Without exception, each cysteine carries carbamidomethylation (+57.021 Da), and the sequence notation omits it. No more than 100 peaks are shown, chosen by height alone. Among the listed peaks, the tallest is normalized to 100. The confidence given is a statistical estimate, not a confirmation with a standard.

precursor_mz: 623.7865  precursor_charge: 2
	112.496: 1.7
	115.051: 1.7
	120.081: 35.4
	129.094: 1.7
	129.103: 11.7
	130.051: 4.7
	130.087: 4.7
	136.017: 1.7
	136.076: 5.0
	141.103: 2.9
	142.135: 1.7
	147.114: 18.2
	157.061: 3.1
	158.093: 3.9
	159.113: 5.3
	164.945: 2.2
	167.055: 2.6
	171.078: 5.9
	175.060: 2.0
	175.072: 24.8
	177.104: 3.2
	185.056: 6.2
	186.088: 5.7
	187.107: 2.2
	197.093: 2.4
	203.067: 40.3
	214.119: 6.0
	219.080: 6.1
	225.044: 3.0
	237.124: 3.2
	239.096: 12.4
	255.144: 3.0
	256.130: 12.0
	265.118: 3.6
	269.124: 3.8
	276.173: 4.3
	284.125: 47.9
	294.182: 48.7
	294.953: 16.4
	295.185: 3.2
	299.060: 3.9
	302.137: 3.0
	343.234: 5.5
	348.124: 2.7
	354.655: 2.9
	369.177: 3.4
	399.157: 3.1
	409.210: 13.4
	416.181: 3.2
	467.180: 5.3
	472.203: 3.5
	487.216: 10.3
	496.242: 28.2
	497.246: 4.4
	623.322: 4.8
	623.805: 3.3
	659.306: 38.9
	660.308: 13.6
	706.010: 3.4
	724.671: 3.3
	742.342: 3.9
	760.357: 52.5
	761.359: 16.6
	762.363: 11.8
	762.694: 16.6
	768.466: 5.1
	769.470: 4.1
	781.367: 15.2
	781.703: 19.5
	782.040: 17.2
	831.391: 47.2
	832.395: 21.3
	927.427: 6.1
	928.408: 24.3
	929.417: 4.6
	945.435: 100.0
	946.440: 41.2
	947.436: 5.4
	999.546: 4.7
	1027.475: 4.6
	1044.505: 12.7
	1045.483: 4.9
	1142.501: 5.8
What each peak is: 147.114 [y1 +K], 294.182 [y2 +F], 409.210 [y3 +D], 496.242 [y4 +S], 659.306 [y5 +Y], 760.357 [y6 +T], 831.391 [y7 +A], 945.435 [y8 +N], 1044.505 [y9 +V], 203.067 [b2 +DS], 302.137 [b3 +V], 416.181 [b4 +N], 487.216 [b5 +A], 129.103 [y1-18], 130.087 [y1-17], 276.173 [y2-18], 742.342 [y6-18], 927.427 [y8-18], 928.408 [y8-17], 1027.475 [y9-17], 185.056 [b2-18], 284.125 [b3-18], 399.157 [b4-17], 175.072 [a2], 158.093 [internal-NA-28], 159.113 [internal-SV-28], 186.088 [internal-NA], 187.107 [internal-SV], 214.119 [internal-VN], 237.124 [internal-TY-28], 265.118 [internal-TY], 467.180 [internal-TYSD], 120.081 [imm(F)], 136.076 [imm(Y)], 295.185 [y2 13C], 497.246 [y4 13C], 660.308 [y5 13C], 761.359 [y6 13C], 762.363 [y6 13C2], 832.395 [y7 13C], 929.417 [y8-17 13C], 946.440 [y8 13C], 947.436 [y8 13C2]
Candidate: DSVNATYSDFK, probability 0.99
Theoretical neutral mass: 1245.5513 Da | Mass error: +5.7 ppm | Share of listed intensity explained: 77% | Bonds covered: 9 of 10 | Protein's organism: Homo sapiens | Observed mass: 1245.558 Da | Residues whose order the peaks leave open: D1-S2

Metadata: Origin (species): Homo sapiens. Fragmentation = HCD.